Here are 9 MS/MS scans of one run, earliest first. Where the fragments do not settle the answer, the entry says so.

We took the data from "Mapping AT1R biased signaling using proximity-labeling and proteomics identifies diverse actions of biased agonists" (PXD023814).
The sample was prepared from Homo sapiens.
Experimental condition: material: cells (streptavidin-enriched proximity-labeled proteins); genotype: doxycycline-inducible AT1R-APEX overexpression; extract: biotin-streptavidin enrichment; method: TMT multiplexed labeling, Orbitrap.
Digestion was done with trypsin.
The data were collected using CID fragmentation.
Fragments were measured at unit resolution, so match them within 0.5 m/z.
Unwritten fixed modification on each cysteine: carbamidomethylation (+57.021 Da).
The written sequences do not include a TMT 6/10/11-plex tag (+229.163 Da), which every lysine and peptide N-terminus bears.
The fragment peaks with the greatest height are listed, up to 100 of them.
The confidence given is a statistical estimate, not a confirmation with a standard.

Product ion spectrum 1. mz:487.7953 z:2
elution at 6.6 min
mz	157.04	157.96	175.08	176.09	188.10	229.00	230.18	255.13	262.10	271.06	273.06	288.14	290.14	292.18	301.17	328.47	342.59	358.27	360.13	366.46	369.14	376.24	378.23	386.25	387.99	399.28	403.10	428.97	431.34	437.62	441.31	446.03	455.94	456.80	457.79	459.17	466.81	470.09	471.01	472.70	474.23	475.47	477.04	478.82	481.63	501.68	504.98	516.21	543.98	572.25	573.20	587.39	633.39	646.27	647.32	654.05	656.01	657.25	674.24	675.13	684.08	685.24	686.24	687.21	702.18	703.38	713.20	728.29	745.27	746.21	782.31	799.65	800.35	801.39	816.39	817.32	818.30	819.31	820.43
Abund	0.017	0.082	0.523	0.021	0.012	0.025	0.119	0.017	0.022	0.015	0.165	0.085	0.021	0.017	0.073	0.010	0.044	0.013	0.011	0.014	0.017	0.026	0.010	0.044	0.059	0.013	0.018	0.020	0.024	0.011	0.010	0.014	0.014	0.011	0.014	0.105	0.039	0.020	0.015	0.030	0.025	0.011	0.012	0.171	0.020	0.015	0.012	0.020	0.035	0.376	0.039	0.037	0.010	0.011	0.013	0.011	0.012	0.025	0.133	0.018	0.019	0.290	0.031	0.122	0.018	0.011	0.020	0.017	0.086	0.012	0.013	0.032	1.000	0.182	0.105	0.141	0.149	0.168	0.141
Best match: ASALIDR - high, 99%
Monoisotopic mass: 973.5759 Da
Observed mass: 973.576 Da
Ions assigned: 157.96 y1-NH3, 175.08 y1, 273.06 a1 or y2-NH3, 290.14 y2, 301.17 b1, 386.25 y3-NH3, 387.99 b2, 431.34 a3, 459.17 b3, 478.82 parent-H2O^2, 572.25 b4, 573.20 b4 isotope, 587.39 y5, 674.24 y6, 675.13 y6 isotope, 685.24 b5, 686.24 b5 isotope, 800.35 b6, 801.39 b6 isotope

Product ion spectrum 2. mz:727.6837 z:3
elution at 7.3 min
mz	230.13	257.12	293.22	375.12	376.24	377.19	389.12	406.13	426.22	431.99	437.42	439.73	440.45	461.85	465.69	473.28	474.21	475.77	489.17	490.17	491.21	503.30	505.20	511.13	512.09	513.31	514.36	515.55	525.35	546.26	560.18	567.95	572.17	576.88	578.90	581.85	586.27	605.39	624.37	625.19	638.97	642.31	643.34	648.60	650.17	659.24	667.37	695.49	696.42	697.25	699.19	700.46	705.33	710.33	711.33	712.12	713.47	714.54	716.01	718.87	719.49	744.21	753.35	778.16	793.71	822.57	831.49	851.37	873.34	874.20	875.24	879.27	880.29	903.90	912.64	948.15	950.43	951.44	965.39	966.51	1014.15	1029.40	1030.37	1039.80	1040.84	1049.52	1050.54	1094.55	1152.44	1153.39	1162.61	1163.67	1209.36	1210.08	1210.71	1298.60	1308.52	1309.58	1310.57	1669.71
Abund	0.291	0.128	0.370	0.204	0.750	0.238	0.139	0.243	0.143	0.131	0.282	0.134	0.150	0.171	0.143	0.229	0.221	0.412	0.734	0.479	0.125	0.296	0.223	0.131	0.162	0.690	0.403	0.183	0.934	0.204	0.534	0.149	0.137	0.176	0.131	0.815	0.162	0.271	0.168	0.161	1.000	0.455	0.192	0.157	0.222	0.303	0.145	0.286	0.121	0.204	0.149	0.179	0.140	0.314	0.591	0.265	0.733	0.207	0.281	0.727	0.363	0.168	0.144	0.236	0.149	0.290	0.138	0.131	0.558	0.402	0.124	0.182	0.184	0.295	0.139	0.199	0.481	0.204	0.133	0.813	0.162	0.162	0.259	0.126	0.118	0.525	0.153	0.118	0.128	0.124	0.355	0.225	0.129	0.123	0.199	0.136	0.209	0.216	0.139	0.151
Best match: EMCQTCLGVCAEHK - high, 99%
Monoisotopic mass: 2180.0252 Da
Source protein: Integrin beta-1 (ITGB1, P05556)
Residues: 631-644
Observed mass: 2180.029 Da
Ions assigned: 257.12 y2^2, 376.24 y1, 377.19 y1 isotope, 437.42 y5^2, 513.31 y2, 567.95 b7-H2O^2, 576.88 b7^2, 605.39 b8^2, 624.37 y3-H2O, 642.31 y3, 643.34 y3 isotope, 650.17 b3, 713.47 y4, 714.54 y4 isotope, 851.37 a5, 873.34 y5, 874.20 y5 isotope, 879.27 b5, 1029.40 y7, 1152.44 b7, 1308.52 b9, 1309.58 b9 isotope

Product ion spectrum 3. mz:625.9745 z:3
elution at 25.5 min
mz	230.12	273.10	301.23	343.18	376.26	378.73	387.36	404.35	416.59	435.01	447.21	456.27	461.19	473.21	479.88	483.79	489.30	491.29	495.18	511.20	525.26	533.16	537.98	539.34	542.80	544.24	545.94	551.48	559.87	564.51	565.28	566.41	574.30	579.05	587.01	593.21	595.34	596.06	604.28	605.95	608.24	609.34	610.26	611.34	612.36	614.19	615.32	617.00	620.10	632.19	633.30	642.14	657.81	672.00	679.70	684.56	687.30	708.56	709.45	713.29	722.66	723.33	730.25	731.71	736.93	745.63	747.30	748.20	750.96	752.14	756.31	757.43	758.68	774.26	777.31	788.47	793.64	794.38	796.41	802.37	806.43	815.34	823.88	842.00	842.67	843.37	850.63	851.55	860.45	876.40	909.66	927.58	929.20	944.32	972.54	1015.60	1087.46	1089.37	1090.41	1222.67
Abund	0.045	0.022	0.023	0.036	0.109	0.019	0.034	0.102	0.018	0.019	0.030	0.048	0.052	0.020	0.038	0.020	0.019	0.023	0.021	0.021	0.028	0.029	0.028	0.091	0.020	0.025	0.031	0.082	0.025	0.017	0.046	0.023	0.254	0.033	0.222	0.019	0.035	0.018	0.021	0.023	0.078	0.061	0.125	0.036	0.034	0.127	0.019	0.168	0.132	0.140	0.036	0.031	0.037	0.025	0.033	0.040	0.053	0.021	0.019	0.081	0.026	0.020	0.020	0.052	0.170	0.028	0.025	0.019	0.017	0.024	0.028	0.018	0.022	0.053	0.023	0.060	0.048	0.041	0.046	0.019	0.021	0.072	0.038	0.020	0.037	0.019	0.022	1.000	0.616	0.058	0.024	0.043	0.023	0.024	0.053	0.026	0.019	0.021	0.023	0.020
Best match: ACLISLGYDVENDR with a sodium ion in place of a proton (+21.982 Da); the site is not settled - fairly high, 90%
Source protein: Alpha-actinin-4 (ACTN4, O43707)
Residues: 792-805
Observed mass: 1874.902 Da
Ions assigned: 301.23 b1, 461.19 b2, 495.18 y8^2, 533.16 y4, 551.48 y9^2, 574.30 b3, 595.34 y10^2, 614.19 y5-H2O or b9-H2O^2, 620.10 parent-H2O^3, 632.19 y5, 633.30 y5 isotope, 687.30 b4, 736.93 b11^2, 756.31 b5-H2O, 851.55 b13^2

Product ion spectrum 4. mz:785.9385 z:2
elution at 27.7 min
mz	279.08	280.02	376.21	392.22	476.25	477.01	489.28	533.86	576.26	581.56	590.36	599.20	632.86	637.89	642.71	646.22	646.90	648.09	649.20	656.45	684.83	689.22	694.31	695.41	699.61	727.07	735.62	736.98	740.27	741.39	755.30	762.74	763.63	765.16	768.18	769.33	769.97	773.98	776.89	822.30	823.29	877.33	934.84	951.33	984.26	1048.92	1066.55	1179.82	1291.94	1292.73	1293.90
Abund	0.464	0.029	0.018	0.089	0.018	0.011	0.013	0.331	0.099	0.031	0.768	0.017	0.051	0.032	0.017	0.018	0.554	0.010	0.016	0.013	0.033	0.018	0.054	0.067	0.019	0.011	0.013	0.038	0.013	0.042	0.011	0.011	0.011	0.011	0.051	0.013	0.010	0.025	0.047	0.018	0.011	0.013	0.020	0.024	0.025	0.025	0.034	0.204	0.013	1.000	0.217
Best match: THLIQEDILPY - high, 99%
Monoisotopic mass: 1569.8605 Da
Source protein: Roundabout homolog 1 (ROBO1, Q9Y6N7)
Residues: 1577-1587
Observed mass: 1569.862 Da
Ions assigned: 279.08 y2, 392.22 y3, 533.86 b7^2, 590.36 b8^2, 646.90 b9^2, 694.31 b4, 695.41 b10^2, 776.89 parent-H2O^2, 951.33 b6, 1066.55 b7, 1179.82 b8, 1292.73 b9, 1293.90 b9 isotope

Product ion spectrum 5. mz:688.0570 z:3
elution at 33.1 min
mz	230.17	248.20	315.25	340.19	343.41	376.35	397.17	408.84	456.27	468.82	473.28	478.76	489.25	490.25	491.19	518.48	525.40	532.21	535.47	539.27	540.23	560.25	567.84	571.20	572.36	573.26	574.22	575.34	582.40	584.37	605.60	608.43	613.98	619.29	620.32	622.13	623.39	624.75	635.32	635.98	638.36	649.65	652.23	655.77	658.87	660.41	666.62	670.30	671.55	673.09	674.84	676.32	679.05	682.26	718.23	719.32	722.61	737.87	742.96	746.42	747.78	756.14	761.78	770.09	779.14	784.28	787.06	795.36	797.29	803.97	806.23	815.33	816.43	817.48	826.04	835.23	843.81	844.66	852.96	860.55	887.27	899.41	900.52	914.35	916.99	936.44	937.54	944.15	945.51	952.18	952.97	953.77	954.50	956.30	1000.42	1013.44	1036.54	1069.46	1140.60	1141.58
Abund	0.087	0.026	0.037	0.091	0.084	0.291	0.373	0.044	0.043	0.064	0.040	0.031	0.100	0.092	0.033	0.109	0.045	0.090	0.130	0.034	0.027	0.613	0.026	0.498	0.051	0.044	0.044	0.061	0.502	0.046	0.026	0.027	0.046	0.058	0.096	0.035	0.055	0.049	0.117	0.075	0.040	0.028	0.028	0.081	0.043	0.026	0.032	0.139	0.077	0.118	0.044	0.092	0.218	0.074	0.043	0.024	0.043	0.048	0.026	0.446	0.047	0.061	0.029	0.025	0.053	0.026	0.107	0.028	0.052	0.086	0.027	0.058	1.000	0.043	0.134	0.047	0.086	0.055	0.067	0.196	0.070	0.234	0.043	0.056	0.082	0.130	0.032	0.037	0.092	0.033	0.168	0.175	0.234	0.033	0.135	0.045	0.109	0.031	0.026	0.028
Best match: unknown
Observed mass: 2061.149 Da

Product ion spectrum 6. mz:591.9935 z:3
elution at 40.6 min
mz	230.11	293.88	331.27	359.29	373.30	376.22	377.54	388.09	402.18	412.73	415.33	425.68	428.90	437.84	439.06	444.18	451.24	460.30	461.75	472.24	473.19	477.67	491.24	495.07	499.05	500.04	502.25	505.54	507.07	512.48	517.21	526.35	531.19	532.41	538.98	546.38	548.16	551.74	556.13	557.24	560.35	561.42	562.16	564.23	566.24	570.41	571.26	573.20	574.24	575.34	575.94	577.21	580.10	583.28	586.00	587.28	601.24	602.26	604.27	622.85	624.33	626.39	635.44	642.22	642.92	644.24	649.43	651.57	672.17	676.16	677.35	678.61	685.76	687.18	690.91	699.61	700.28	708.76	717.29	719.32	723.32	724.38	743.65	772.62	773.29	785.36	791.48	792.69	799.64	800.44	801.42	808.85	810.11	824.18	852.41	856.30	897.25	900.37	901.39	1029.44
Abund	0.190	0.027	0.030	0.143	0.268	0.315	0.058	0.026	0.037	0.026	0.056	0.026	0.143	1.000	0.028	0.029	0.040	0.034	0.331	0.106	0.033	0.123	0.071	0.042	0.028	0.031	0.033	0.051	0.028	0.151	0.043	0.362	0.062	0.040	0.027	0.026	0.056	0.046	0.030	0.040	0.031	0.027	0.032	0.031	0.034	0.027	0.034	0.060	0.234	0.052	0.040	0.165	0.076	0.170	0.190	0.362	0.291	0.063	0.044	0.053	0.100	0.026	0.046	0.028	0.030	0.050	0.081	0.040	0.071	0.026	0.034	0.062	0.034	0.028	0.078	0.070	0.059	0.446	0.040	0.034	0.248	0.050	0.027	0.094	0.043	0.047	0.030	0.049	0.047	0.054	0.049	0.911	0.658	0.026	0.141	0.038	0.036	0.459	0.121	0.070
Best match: ELEALDEVFTK with a sodium ion in place of a proton (+21.982 Da) (unlocalised) - fairly high, 90%
Source protein: Neudesin (NENF, Q9UMX5)
Residues: 121-131
Observed mass: 1772.959 Da
Ions assigned: 359.29 b1 or y1-NH3, 376.22 y1, 428.90 y5-H2O^2, 437.84 y5^2, 472.24 b2, 473.19 b2 isotope, 526.35 b7^2, 583.28 b3-H2O, 586.00 parent-H2O^3, 587.28 y8^2, 601.24 b3, 602.26 b3 isotope, 624.33 y3, 649.43 b9^2, 708.76 y10^2, 723.32 y4, 724.38 y4 isotope, 785.36 b5, 900.37 b6, 901.39 b6 isotope

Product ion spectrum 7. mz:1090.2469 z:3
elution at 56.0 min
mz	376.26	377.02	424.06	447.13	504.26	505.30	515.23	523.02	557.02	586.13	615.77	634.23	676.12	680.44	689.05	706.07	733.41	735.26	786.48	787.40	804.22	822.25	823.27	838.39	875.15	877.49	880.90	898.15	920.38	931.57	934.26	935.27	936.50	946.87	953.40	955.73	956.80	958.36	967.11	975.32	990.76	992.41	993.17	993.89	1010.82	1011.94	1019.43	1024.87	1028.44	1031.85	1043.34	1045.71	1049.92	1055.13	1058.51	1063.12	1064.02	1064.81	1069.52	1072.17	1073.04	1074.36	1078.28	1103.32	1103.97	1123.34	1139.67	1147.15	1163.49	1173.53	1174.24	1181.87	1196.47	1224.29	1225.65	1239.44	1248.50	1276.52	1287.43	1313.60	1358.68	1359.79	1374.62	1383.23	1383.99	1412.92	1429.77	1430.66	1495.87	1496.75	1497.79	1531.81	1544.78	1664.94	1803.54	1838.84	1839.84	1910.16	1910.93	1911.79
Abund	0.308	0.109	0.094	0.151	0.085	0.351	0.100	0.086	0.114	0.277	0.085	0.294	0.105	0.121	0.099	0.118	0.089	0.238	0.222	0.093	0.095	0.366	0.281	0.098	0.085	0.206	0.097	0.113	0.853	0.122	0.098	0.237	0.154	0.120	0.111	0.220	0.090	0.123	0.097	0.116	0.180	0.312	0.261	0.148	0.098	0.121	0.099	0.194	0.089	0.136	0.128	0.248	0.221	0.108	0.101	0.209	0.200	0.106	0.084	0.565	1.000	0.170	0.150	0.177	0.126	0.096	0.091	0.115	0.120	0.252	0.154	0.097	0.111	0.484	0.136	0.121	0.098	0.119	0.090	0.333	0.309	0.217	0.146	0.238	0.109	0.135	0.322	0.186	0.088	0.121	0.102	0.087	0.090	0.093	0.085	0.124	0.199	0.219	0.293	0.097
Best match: NLEPCDNTPIIDNIAPVVAGISTEEK with an M+1 precursor - fairly high, 90% or NLEPCDNTPIIDN[+0.9840]IAPVVAGISTEEK - very low, 5%
The 1 Da shift has two readings: isotope or deamidation.
Monoisotopic mass: 3266.7110 Da
Source protein: Kinesin heavy chain isoform 5C (KIF5C, O60282)
Residues: 389-414
Observed mass: 3267.719 Da (M+1 peak)
Ions assigned for the first candidate: 376.26 y1, 505.30 y2, 586.13 b3, 634.23 y3, 735.26 y4, 804.22 y5-H2O, 822.25 y5, 920.38 b14^2, 935.27 y6, 955.73 b15^2, 958.36 b6, 992.41 y7, 1072.17 b7, 1103.32 b18^2, 1173.53 b8, 1358.68 y11, 1359.79 y11 isotope, 1429.77 y12, 1430.66 y12 isotope, 1496.75 b11, 1497.79 b11 isotope, 1838.84 b14

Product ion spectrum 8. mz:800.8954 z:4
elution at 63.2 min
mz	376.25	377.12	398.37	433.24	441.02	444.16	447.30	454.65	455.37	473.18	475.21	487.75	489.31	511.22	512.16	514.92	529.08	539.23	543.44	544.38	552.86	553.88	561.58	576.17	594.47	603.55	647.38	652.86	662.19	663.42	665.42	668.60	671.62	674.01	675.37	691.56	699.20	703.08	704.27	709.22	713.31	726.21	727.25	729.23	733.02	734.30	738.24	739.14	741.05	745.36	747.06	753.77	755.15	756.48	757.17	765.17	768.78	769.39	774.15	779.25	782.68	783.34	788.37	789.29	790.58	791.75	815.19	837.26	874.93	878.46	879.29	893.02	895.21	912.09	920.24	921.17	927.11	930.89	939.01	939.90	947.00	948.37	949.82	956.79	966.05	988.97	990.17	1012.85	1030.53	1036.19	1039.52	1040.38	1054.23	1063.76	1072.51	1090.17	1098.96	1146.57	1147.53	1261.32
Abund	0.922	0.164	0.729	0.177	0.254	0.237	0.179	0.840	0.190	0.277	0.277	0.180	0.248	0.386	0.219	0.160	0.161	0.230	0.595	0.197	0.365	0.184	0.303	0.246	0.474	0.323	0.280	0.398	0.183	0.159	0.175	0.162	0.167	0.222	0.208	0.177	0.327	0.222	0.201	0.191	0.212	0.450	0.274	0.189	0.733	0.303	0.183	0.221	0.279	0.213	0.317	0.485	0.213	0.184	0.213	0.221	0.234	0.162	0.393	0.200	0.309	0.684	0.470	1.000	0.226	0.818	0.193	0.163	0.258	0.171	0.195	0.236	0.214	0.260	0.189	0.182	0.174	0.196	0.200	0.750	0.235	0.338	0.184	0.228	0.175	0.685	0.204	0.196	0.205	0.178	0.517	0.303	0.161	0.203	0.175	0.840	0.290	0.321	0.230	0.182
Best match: TIVHDLLTTVEELCDQNEFHGSQER with an M+1 precursor - high, 99%
Monoisotopic mass: 3198.5454 Da
Source protein: Tuberin (TSC2, P49815)
Residues: 382-406
Observed mass: 3199.552 Da (M+1 peak)
Ions assigned: 398.37 b5^2, 444.16 b2, 511.22 b7^2, 543.44 b3, 544.38 b3 isotope, 576.17 y5, 713.31 y6, 753.77 y12^2, 874.93 y14^2, 988.97 y16^2, 1039.52 y17^2, 1090.17 y18^2, 1146.57 y19^2

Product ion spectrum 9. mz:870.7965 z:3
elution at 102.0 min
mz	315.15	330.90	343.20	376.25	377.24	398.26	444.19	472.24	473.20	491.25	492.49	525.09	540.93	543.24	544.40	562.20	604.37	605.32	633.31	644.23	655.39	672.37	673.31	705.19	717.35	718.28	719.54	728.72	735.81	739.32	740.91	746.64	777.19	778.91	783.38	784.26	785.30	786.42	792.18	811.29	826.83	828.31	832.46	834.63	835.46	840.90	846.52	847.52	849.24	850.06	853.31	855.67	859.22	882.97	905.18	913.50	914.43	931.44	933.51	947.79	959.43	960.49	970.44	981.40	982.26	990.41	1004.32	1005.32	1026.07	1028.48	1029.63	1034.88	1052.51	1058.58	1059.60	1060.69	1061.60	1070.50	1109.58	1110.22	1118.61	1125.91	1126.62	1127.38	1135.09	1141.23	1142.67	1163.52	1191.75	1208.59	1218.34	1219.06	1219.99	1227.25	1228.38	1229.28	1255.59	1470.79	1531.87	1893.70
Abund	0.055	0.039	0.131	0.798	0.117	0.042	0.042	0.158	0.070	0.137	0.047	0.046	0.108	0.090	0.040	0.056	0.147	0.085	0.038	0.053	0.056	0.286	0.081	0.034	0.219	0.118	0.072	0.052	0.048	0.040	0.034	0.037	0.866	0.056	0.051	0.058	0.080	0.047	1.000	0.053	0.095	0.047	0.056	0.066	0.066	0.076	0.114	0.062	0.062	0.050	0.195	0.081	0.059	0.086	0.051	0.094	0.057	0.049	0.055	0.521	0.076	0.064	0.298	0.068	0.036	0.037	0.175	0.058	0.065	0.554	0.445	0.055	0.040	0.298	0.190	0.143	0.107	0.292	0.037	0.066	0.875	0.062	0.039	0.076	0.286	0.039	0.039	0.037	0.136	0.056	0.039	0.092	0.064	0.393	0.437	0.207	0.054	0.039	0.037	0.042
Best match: IEAELQDICNDVLELLDK with a sodium ion in place of a proton (+21.982 Da) (unlocalised) - fairly high, 90%
Source protein: 14-3-3 protein beta/alpha (YWHAB, P31946)
Residues: 88-105
Observed mass: 2609.368 Da
Ions assigned: 315.15 a1, 343.20 b1, 376.25 y1, 377.24 y1 isotope, 444.19 a2, 472.24 b2, 491.25 y2, 543.24 b3, 544.40 b3 isotope, 604.37 y3, 672.37 b4, 673.31 b4 isotope, 717.35 y4, 718.28 y4 isotope, 777.19 b11^2, 785.30 b5, 786.42 b5 isotope, 792.18 y11^2, 826.83 b12^2, 846.52 y5, 847.52 y5 isotope, 882.97 b13^2, 913.50 b6, 914.43 b6 isotope, 947.79 b14^2, 959.43 y6, 970.44 y14^2, 1004.32 b15^2, 1028.48 b7, 1029.63 b7 isotope, 1058.58 y7, 1059.60 y7 isotope, 1070.50 y16^2